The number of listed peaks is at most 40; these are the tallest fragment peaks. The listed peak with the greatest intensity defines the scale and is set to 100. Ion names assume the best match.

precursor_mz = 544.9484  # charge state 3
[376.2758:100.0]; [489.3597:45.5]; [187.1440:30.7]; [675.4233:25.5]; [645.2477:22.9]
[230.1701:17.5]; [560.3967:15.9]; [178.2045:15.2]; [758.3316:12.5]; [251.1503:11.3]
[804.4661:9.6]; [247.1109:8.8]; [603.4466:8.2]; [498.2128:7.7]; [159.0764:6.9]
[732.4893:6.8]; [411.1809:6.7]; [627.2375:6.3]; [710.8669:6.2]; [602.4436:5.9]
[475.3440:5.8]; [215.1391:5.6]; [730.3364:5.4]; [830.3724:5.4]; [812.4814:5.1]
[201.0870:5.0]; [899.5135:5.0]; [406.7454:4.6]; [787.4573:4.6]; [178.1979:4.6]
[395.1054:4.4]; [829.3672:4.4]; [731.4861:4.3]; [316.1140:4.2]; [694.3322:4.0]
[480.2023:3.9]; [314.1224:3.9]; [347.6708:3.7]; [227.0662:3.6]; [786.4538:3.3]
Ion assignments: 376.2758 is y1 | 489.3597 is y2 | 560.3967 is y3 | 675.4233 is y4 | 804.4661 is y5 | 251.1503 is b2 | 411.1809 is b3 | 498.2128 is b4 | 645.2477 is b5 | 758.3316 is b6 | 829.3672 is b7 | 786.4538 is y5-H2O | 480.2023 is b4-H2O | 627.2375 is b5-H2O | 314.1224 is b5-H2O^2 | 694.3322 is b6-CH4SO | 730.3364 is a6 | 201.0870 is int(AE) | 316.1140 is int(AED) | 395.1054 is int(C[+57.0215]SM[+15.9949]) | 230.1701 is tag ion
Likeliest peptide: LHC[+57.0215]SM[+15.9949]LAEDAIK[+229.1629]
Confidence: secure, 99%
Mods: carbamidomethylation on C3, oxidation on M5 and a TMT 6/10/11-plex tag on K12 | Monoisotopic mass: 1631.8214 Da | Mass error: +1.2 ppm | Matched intensity: 69% | Backbone bonds with an ion: 10 of 11 | From protein: Iron-sulfur cluster assembly enzyme ISCU (Iscu, Q9D7P6) | Observed mass: 1631.823 Da

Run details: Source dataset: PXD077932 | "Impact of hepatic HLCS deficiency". The biological source of the sample is Mus musculus. Digestion enzyme: trypsin. Instrument and fragmentation method: Orbitrap Fusion Lumos, HCD.